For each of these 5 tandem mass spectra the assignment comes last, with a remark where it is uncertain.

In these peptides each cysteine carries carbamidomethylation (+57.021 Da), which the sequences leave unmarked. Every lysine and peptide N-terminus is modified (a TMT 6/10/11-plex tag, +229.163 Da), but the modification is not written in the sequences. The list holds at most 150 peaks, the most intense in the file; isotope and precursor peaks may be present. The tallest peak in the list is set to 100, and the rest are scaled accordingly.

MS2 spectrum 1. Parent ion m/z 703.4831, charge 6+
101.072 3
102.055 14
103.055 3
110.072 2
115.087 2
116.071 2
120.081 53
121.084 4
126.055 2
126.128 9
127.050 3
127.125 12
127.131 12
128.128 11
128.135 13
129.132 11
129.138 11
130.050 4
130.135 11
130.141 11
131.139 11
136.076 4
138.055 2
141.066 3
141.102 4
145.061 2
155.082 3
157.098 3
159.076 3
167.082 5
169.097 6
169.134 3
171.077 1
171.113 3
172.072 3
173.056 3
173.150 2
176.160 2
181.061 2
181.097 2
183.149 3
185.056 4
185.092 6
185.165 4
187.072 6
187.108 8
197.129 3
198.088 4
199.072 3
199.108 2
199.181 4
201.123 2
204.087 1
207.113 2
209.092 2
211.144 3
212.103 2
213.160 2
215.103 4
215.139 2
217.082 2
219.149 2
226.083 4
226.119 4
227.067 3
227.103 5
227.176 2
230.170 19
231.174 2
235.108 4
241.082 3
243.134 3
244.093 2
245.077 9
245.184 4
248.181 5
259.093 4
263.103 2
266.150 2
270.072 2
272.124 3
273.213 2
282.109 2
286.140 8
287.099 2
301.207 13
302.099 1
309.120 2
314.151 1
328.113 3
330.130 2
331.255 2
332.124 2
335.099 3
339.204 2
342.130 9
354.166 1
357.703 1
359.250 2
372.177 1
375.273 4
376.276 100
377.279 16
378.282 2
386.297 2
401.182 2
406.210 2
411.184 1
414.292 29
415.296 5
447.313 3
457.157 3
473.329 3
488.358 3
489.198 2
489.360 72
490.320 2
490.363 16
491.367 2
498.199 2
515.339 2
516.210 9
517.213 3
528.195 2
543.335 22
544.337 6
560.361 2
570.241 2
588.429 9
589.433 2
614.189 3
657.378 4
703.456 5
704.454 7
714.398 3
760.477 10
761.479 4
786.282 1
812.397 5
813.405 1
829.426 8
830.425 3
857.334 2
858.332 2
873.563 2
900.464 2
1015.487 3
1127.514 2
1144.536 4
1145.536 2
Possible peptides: not identified
Neutral mass: 4214.855 Da

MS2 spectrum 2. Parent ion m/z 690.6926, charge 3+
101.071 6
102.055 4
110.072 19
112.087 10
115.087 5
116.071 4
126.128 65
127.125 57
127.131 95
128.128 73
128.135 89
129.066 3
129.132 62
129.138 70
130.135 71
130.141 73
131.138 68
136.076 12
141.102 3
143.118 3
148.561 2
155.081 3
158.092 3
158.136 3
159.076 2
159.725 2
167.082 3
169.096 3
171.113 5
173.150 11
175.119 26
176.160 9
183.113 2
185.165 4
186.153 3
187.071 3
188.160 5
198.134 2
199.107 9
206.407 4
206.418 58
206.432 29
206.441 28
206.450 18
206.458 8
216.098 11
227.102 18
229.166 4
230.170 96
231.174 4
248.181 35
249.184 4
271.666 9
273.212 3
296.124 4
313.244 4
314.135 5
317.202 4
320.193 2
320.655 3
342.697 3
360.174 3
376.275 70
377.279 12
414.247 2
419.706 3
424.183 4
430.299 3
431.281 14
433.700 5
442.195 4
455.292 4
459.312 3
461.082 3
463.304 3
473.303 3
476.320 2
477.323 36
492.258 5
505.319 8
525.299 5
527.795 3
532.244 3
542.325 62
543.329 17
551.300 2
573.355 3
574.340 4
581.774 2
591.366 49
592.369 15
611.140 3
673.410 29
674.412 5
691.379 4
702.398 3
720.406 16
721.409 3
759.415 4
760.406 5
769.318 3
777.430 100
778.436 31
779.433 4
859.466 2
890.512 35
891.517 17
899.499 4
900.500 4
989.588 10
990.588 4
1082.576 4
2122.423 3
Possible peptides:
  SRS[Phospho]PESQVIGENTK 99%
Modifications: phosphorylation on S3; Theoretical neutral mass: 2069.0560 Da; Neutral mass: 2069.056 Da
Ion assignments:
  101.07 imm Q
  102.06 imm E
  112.09 imm R-NH3
  126.13 reporter ion
  127.13 reporter ion
  127.13 reporter ion
  128.13 reporter ion
  128.14 reporter ion
  129.13 reporter ion
  129.14 reporter ion
  130.14 reporter ion
  130.14 reporter ion
  131.14 reporter ion
  143.12 int IG-CO
  159.08 int GE-CO
  171.11 int IG
  187.07 int GE
  199.11 int PE-CO
  216.10 int SQ
  227.10 int PE
  230.17 tag ion
  231.17 tag ion isotope
  271.67 b3-H3PO4++
  296.12 int PES-H2O
  314.14 int PES
  317.20 b1
  320.19 b4-H3PO4++
  320.66 b3++
  360.17 b4-H2O++
  376.28 y1
  377.28 y1 isotope
  433.70 b5++
  442.20 int PESQ
  455.29 b2-H2O
  459.31 y2-H2O
  473.30 b2
  477.32 y2
  492.26 b7-H3PO4++
  532.24 b7-H2O++
  542.33 b3-H3PO4
  543.33 b3-H3PO4 isotope
  573.36 y3-H2O
  574.34 y3-NH3
  581.77 b8-H2O++
  591.37 y3
  592.37 y3 isotope
  702.40 y4-H2O
  720.41 y4
  721.41 y4 isotope
  759.42 y5-H2O
  760.41 y5-NH3
  777.43 y5
  778.44 y5 isotope
  779.43 y5 2nd isotope
  890.51 y6
  891.52 y6 isotope
  989.59 y7
  990.59 y7 isotope
  1082.58 b8-H3PO4

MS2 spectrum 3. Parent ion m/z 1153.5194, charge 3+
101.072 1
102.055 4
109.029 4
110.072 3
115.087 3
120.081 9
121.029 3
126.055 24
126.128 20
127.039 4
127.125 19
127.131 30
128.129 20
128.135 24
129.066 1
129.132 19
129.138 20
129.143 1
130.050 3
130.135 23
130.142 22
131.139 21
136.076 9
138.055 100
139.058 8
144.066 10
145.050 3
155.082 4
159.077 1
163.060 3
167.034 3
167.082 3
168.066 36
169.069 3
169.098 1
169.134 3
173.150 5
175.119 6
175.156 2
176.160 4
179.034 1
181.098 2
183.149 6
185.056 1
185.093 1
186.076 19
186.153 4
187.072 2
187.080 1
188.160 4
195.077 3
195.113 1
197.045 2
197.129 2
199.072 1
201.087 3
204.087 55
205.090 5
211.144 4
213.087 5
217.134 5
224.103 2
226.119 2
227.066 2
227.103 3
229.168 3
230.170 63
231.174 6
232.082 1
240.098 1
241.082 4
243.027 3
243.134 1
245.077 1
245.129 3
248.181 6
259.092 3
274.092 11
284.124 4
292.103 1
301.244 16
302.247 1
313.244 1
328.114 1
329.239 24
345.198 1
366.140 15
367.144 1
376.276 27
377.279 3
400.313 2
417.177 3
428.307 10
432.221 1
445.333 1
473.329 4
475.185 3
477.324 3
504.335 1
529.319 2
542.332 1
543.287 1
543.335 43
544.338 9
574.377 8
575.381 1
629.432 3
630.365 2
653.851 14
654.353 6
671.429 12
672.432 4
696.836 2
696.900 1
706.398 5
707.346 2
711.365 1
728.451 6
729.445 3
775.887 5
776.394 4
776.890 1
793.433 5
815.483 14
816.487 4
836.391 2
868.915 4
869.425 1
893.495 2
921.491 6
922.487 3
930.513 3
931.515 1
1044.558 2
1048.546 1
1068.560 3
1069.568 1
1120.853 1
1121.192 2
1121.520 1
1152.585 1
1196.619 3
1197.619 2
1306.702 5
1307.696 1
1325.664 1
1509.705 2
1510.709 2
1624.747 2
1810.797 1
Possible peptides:
  VVDYSQFQES[Phospho]DDADEDYGRDSGPPTK 99%
Modifications: phosphorylation on S10; Theoretical neutral mass: 3457.5241 Da; Neutral mass: 3457.536 Da
Ion assignments:
  101.07 imm Q
  102.06 imm E
  120.08 imm F
  126.13 reporter ion
  127.13 reporter ion
  127.13 reporter ion
  128.13 reporter ion
  128.14 reporter ion
  129.13 reporter ion
  129.14 reporter ion
  129.14 reporter ion
  130.14 reporter ion
  130.14 reporter ion
  131.14 reporter ion
  136.08 imm Y
  230.17 tag ion
  231.17 tag ion isotope
  301.24 a1
  302.25 a1 isotope
  329.24 b1
  376.28 y1
  377.28 y1 isotope
  400.31 a2
  428.31 b2
  477.32 y2
  543.34 b3
  544.34 b3 isotope
  574.38 y3
  575.38 y3 isotope
  653.85 y10++
  654.35 y10++ isotope
  671.43 y4
  672.43 y4 isotope
  706.40 b4
  711.37 y11++
  728.45 y5
  729.45 y5 isotope
  775.89 y12++
  776.39 y12++ isotope
  776.89 y12++ 2nd isotope
  793.43 b5
  815.48 y6
  816.49 y6 isotope
  868.92 y14++
  869.43 y14++ isotope
  893.50 a6
  921.49 b6
  922.49 b6 isotope
  930.51 y7
  931.52 y7 isotope
  1068.56 b7
  1069.57 b7 isotope
  1120.85 p-H3PO4+++
  1121.19 p-H3PO4+++ isotope
  1121.52 p-H3PO4+++ 2nd isotope
  1196.62 b8
  1197.62 b8 isotope
  1306.70 y10
  1307.70 y10 isotope
  1325.66 b9
  1509.71 b11-H3PO4
  1510.71 b11-H3PO4 isotope
  1624.75 b12-H3PO4
  1810.80 b14-H3PO4

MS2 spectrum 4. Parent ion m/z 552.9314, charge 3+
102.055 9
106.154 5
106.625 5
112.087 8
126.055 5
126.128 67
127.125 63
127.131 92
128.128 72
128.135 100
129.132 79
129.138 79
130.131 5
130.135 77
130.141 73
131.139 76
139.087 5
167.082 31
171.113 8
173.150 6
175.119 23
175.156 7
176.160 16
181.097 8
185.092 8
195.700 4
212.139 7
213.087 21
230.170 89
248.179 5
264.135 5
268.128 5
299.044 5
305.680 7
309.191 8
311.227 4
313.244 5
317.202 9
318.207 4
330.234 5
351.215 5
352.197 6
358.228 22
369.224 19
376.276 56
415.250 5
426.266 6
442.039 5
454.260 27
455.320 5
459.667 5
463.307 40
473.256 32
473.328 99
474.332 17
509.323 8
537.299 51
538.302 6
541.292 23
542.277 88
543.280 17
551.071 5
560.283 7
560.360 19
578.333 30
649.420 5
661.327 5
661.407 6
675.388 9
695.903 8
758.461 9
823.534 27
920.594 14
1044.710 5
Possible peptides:
  SHT[Phospho]PS[Phospho]PTSPK 99%
Modifications: phosphorylation on T3 and phosphorylation on S5; Theoretical neutral mass: 1655.7727 Da; Neutral mass: 1655.772 Da
Ion assignments:
  126.13 reporter ion
  127.13 reporter ion
  127.13 reporter ion
  128.13 reporter ion
  128.14 reporter ion
  129.13 reporter ion
  129.14 reporter ion
  130.13 reporter ion
  130.14 reporter ion
  130.14 reporter ion
  131.14 reporter ion
  230.17 tag ion
  317.20 b1
  318.21 b1 isotope
  376.28 y1
  426.27 a2
  454.26 b2
  455.32 y2-H2O
  473.33 y2
  474.33 y2 isotope
  537.30 b3-H3PO4
  538.30 b3-H3PO4 isotope
  560.36 y3
  661.41 y4
  758.46 y5

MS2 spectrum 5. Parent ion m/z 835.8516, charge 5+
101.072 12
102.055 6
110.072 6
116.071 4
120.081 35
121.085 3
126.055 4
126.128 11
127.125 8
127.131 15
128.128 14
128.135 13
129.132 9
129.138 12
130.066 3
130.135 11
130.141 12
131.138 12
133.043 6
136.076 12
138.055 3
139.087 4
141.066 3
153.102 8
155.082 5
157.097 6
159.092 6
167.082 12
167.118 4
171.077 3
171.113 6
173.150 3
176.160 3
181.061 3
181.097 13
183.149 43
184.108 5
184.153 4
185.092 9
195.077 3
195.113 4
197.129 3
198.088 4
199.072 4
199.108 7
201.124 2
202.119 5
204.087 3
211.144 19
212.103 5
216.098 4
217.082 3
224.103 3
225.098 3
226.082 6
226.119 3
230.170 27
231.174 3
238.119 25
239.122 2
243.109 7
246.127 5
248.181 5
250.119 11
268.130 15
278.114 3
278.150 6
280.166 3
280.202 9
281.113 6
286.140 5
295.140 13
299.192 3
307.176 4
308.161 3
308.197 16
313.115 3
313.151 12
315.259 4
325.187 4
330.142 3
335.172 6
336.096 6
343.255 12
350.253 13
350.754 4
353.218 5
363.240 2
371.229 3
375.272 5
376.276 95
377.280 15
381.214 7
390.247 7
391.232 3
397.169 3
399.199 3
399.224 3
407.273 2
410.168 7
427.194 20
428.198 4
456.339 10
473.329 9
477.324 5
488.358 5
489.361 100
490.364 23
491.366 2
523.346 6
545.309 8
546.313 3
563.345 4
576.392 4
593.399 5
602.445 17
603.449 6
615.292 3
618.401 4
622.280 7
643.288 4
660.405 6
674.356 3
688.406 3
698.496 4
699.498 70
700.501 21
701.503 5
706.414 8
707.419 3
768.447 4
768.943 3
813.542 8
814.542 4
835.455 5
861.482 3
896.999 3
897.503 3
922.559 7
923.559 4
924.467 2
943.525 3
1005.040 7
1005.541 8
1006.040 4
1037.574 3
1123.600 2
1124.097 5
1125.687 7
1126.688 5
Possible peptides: no peptide assigned
Neutral mass: 4174.222 Da

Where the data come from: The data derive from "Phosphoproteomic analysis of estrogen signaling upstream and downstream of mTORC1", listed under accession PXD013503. Species sampled: Homo sapiens. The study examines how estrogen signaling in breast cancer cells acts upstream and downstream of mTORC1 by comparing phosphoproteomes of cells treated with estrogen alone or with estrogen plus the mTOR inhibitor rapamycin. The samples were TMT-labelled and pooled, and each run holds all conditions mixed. Cells digested with trypsin, TMT-labelled, phosphopeptide-enriched and fractionated; LC-MS/MS on a Q Exactive. Instrument used: Q Exactive.